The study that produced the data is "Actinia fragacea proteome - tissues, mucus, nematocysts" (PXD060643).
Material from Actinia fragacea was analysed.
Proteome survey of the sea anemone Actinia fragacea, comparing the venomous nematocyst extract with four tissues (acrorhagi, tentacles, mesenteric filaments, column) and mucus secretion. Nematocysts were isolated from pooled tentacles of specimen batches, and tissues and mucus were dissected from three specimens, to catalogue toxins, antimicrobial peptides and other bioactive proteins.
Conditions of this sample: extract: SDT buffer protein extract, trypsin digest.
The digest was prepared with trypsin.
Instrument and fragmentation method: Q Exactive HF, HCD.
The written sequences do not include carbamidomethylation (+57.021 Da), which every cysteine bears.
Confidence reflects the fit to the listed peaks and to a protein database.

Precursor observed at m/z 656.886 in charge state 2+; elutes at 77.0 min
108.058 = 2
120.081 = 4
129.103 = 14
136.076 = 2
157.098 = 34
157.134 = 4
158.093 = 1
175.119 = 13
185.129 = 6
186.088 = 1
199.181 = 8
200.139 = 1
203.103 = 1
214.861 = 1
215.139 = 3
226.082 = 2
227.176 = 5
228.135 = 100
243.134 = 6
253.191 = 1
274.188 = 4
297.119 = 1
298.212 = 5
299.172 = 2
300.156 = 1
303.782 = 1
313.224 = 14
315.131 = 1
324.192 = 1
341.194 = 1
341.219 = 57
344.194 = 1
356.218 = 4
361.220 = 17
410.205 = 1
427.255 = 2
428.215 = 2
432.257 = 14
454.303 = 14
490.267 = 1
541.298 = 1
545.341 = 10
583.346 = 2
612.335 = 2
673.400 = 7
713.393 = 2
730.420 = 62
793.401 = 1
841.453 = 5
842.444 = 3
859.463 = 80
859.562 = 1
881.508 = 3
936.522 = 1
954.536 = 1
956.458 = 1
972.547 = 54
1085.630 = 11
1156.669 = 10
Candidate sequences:
- [+43.0058]-LALLEGQLASVR (fairly confident, 90%)
Modified residues: carbamylation on the N-terminus; Molecular formula: C57H101N17O18; Intensity explained: 96%; Bond coverage: 11 of 11; Protein: Major antigen-like (LOC116302485, A0A6P8ILG1); Observed mass: 1311.757 Da
Labelled peaks:
a1	129.10
b1	157.10
internal-AL-CO	157.13
y1-NH3	158.09
y1	175.12
internal-AL	185.13
internal-GQ	186.09
internal-LL-CO	199.18
a2	200.14
internal-LE-CO	215.14
internal-LL	227.18
b2	228.14
internal-LE	243.13
y2	274.19
internal-EGQ-H2O	297.12
internal-ALL	298.21
internal-GQL	299.17
internal-LEG	300.16
a3	313.22
internal-EGQ	315.13
b3	341.22
y3-NH3	344.19
internal-LLE	356.22
y3	361.22
internal-ALLE	427.26
internal-LEGQ	428.22
y4	432.26
b4	454.30
y5	545.34
b5	583.35
y6	673.40
y7-NH3	713.39
y7	730.42
y8-H2O	841.45
y8-NH3	842.44
y8	859.46
b8	881.51
y9-H2O	954.54
y9	972.55
y10	1085.63
y11	1156.67